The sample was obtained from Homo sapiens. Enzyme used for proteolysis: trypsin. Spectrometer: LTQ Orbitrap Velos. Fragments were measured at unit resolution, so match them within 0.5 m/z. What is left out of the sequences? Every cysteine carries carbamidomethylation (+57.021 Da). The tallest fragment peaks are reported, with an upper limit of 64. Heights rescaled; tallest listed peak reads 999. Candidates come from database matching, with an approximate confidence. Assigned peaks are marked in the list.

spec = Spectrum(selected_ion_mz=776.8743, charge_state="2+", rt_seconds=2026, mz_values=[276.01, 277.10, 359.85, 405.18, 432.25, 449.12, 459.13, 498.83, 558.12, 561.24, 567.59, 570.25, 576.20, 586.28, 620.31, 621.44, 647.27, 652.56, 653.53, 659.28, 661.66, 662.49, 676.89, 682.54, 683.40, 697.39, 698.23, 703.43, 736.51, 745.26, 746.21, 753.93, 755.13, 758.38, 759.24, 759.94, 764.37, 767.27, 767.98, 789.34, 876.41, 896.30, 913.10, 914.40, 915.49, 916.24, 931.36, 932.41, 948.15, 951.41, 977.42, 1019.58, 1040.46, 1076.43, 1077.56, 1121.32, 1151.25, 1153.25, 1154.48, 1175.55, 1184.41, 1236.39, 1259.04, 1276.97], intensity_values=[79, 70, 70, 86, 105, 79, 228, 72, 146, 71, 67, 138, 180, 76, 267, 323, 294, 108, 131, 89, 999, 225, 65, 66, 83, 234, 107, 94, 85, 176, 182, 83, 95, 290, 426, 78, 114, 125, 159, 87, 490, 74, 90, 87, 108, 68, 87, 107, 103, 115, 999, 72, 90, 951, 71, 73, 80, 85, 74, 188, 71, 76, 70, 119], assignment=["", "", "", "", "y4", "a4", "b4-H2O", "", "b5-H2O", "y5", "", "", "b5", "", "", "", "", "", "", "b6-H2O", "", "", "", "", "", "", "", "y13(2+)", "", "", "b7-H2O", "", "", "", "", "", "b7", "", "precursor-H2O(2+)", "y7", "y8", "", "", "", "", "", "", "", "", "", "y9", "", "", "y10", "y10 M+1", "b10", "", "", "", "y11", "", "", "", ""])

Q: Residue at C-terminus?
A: R, arginine.

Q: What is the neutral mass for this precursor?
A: M = (m/z − 1.00728) × 2 = 1551.734 Da.

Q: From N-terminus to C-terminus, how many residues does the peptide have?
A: The peptide has 14 residues.

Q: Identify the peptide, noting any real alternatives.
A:
#1 M(ox)ETVVTSPMEGTVR (secure, 99%)

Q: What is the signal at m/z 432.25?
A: Ion: y4. m/z: 432.25. Corresponds to the last 4 residues (GTVR), charge 1+.

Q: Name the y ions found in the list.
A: y4, y5, y7, y8, y9, y10, y11 and y13.

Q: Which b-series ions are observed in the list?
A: b5, b7 and b10.